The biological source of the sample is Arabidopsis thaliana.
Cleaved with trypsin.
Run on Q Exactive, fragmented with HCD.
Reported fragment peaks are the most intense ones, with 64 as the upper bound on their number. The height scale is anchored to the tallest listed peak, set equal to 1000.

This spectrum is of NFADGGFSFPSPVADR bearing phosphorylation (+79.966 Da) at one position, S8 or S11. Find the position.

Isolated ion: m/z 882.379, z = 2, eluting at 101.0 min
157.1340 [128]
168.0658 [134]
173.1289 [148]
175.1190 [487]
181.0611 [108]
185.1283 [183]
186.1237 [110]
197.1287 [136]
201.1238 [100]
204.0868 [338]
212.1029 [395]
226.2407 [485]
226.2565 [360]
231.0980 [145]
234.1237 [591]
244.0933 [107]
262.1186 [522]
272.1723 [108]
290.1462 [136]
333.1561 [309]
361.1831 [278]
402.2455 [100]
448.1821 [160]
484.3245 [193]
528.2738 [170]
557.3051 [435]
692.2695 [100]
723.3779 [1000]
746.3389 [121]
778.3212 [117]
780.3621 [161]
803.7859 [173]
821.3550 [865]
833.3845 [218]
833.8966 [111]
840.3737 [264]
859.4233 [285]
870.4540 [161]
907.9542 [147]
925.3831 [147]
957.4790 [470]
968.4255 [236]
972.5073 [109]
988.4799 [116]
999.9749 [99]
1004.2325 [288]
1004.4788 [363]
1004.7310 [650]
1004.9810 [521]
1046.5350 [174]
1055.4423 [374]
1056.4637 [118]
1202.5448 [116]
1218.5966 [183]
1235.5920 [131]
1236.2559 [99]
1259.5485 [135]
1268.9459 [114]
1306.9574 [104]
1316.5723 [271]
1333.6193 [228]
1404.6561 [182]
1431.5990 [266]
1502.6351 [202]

The modification is located at S11, i.e. NFADGGFSFPS(+79.97)PVADR. It is S11, and not S8, that fits y7 at 821.3550 and y8 at 968.4255.

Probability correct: 99%
Matched peaks:
  175.1190 y1
  290.1462 y2
  361.1831 y3
  557.3051 y5
  821.3550 y7
  968.4255 y8
  1259.5485 y11
  1316.5723 y12
  1431.5990 y13
  1502.6351 y14
  262.1186 b2
  333.1561 b3
  448.1821 b4
  723.3779 y7-H3PO4
  870.4540 y8-H3PO4
  957.4790 y9-H3PO4
  1218.5966 y12-H3PO4
  1333.6193 y13-H3PO4
  1404.6561 y14-H3PO4
  692.2695 b7-NH3
  778.3212 b8-H2O
  925.3831 b9-H2O
  234.1237 a2
  833.3845 p-H3PO4 2+
  197.1287 PV internal
  244.0933 ADG internal